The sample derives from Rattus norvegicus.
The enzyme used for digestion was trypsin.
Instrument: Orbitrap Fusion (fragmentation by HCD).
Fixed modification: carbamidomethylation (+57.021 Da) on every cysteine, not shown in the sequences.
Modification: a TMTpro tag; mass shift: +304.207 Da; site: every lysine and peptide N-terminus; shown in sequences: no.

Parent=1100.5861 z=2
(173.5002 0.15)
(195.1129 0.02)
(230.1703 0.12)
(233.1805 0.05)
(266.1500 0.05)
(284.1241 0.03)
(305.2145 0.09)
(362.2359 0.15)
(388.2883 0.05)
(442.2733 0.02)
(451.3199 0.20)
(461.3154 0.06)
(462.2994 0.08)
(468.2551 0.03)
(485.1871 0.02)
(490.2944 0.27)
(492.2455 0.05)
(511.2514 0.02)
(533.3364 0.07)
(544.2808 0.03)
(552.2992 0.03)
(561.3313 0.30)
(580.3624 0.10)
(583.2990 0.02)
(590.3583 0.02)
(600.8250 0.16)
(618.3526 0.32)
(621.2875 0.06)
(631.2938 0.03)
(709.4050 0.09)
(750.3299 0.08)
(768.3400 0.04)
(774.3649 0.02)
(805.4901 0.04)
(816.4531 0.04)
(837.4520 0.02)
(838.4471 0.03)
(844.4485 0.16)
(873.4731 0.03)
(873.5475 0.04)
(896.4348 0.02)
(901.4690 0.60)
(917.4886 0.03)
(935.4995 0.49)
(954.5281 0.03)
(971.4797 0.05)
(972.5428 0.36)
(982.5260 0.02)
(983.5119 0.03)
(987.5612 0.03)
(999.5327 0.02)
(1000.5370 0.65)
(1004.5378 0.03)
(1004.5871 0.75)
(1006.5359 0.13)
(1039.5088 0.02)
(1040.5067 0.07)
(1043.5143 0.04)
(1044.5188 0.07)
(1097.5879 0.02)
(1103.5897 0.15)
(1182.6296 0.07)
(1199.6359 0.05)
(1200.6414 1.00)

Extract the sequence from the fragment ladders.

Neutral mass 2199.158 Da (precursor m/z 1100.5861, 2+).

y series (read from the C-terminus; start 19.018, water plus a proton):
y1 451.3199: +432.3021 = K(+304.21)
y2 580.3624: +129.0425 = E
y3 709.4050: +129.0426 = E
y4 838.4471: +129.0421 = E
y5 935.4995: +97.0524 = P
y6 1006.5359: +71.0364 = A
y7 1103.5897: +97.0538 = P
y8 1200.6414: +97.0517 = P
From the end of the y ladder to the whole peptide (MH+): 999.52 = a gap, left open

b series, read from the N-terminus, starting from a proton (1.007):
b1 362.2359: +361.2286 = G with the terminal +304.21
b2 490.2944: +128.0585 = Q
b3 561.3313: +71.0369 = A
b4 618.3526: +57.0213 = G
b6 844.4485: +226.0959 = possibly E + P (order not shown)
b7 901.4690: +57.0205 = G
b8 1000.5370: +99.0680 = V
b9 1097.5879: +97.0509 = P

Result: GQAG{226.0959}GVPPAPEEEK, incomplete where a mass is shown.

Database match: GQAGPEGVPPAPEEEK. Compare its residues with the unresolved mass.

226.0959 = PE (calculated 226.095)
Its calculated mass is 2199.167 Da, and the precursor gives 2199.158.

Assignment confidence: high, 99%
Ion assignments: 195.1129 -> int. PP | 266.1500 -> int. PPA | 284.1241 -> int. GPE | 305.2145 -> whole tag | 362.2359 -> b1 | 451.3199 -> y1 | 462.2994 -> a2 | 485.1871 -> int. PEEE | 490.2944 -> b2 | 492.2455 -> int. PPAPE | 533.3364 -> a3 | 561.3313 -> b3 | 580.3624 -> y2 | 590.3583 -> a4 | 600.8250 -> y8 2+ | 618.3526 -> b4 | 621.2875 -> int. PPAPEE | 709.4050 -> y3 | 816.4531 -> a6 | 838.4471 -> y4 | 844.4485 -> b6 | 873.4731 -> a7 | 901.4690 -> b7 | 917.4886 -> y5-H2O | 935.4995 -> y5 | 972.5428 -> a8 | 982.5260 -> b8-H2O | 983.5119 -> b8-NH3 | 1000.5370 -> b8 | 1006.5359 -> y6 | 1097.5879 -> b9 | 1103.5897 -> y7 | 1182.6296 -> y8-H2O | 1200.6414 -> y8